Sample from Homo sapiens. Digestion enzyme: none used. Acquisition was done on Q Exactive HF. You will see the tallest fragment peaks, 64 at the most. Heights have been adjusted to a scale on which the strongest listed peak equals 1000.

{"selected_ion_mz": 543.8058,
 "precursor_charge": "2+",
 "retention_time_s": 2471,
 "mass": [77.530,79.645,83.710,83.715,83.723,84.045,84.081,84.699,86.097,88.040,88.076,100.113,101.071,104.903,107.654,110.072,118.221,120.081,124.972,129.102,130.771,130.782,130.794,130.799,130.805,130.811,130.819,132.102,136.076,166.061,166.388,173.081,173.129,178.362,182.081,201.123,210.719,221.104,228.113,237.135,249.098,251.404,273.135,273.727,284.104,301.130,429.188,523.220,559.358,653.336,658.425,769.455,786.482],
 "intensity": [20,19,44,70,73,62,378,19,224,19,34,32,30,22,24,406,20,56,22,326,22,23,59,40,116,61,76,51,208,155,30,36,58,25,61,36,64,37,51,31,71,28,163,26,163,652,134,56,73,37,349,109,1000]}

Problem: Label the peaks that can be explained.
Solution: y1 132.102, y5 559.358, y6 658.425, y7 786.482, b2 301.130, b3 429.188, y7-NH3 769.455, a2 273.135, VT-CO internal 173.129, VT internal 201.123, imm. Q-NH3 84.045, imm. L/I 86.097, imm. Q 101.071, imm. H 110.072, imm. Y 136.076

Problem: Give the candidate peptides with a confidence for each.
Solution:
1. YHQVTRAVL: 0.98

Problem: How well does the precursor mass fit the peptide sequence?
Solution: Error -1.0 ppm vs. calculated m/z 543.8064.